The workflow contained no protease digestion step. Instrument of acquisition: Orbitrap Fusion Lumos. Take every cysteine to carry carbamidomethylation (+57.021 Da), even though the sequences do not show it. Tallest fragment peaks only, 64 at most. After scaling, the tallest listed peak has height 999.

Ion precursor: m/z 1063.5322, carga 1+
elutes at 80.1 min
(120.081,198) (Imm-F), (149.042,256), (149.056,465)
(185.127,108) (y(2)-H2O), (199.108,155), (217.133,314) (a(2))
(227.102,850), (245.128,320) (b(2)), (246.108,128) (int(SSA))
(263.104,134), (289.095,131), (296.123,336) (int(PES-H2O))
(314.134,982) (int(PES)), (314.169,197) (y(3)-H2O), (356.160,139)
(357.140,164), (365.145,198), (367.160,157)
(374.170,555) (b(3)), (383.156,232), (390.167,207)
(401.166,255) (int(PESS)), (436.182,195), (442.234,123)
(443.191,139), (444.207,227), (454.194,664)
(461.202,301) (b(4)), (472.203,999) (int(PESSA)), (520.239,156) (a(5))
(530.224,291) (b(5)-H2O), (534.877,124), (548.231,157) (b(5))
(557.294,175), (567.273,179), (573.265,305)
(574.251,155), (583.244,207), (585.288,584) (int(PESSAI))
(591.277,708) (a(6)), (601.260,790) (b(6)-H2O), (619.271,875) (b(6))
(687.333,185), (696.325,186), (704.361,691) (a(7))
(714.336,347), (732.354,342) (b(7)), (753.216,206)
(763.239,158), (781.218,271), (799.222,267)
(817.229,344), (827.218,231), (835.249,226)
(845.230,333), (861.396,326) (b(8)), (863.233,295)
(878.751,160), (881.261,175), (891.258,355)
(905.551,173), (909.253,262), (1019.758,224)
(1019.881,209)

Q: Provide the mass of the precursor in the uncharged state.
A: Take the m/z, subtract 1.00728, multiply what remains by 1, and you get 1062.525 Da.

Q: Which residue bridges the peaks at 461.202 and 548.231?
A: The two peaks differ by 87.029; this matches serine (S), residue mass 87.032.

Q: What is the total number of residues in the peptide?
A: A total of 10 residues.

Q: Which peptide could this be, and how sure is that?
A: {"FPESSAIEAL": 0.99}

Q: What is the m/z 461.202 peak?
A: For m/z 461.202, the assignment is b(4): the first 4 residues (FPES), charge 1+.